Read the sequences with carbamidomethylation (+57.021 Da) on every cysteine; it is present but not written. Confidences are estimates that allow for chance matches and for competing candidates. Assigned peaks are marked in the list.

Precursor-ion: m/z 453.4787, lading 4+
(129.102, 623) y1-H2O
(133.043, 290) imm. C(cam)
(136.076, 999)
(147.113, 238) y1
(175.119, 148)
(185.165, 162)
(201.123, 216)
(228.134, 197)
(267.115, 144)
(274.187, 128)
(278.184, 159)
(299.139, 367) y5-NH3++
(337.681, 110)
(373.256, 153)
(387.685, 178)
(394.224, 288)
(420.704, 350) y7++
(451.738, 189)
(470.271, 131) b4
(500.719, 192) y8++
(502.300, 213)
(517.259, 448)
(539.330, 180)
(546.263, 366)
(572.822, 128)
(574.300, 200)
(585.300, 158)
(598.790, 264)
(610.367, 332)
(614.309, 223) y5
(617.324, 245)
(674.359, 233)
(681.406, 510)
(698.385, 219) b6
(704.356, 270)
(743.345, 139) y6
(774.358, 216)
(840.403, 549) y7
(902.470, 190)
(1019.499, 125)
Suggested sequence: IKNNIDICPECGHLK [99%]
Formula: C76H127N23O24S2
Cleavages seen: 7 of 14
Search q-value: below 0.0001
Protein match: Large ribosomal subunit protein bL32m (Mrpl32, Q9DCI9)
Residues: 102-116
Taxon: Mus musculus

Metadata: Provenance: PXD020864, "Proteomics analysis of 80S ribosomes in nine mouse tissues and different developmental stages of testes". The specimen is from Mus musculus. 80S monosomes isolated; proteins extracted in urea buffer, trypsin digested, desalted on tC18 Sep-Pak; nanoLC (Easy-nLC 1200, PepMap C18 trap and 25 cm analytical column) coupled to Orbitrap Fusion Lumos. Sample conditions: material: kidney; time: adult; extract: 80S ribosome (monosome) proteins. The digestion used trypsin. The mass spectrometer used was Orbitrap Fusion Lumos, with HCD as the fragmentation method.